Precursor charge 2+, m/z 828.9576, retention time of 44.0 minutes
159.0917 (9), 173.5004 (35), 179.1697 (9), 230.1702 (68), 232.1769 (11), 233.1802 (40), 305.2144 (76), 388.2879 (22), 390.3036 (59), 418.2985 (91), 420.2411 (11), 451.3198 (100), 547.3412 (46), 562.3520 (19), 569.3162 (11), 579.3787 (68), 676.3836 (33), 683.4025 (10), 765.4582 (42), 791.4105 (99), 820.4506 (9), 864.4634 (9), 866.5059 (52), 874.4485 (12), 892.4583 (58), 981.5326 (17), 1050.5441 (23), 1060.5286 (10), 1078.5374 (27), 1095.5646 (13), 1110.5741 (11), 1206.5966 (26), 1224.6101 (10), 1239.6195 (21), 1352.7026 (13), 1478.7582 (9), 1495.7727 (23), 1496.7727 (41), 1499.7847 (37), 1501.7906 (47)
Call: (+304.21)-IEEDTWQK(+304.21), probability 0.99
Chemical formula: C62[13C]14H119N13[15N]4O23 | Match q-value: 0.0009 | Protein's organism: Rattus norvegicus | Neutral mass: 1655.901 Da
Peaks accounted for: 451.3198 (y1+); 579.3787 (y2+); 765.4582 (y3+); 866.5059 (y4+); 981.5326 (y5+); 1110.5741 (y6+); 1239.6195 (y7+); 418.2985 (b1+); 547.3412 (b2+); 676.3836 (b3+); 791.4105 (b4+); 892.4583 (b5+); 1078.5374 (b6+); 1206.5966 (b7+); 562.3520 (y2-NH3+); 874.4485 (b5-H2O+); 1060.5286 (b6-H2O+); 390.3036 (a1+); 864.4634 (a5+); 1050.5441 (a6+); 820.4506 (precursor-NH3++); 159.0917 (imm W); 305.2144 (tag ion)

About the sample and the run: Organism: Rattus norvegicus. Experimental condition: material: whole brain. Digestion protease: trypsin. Mass spectrometer Orbitrap Fusion, fragmentation HCD.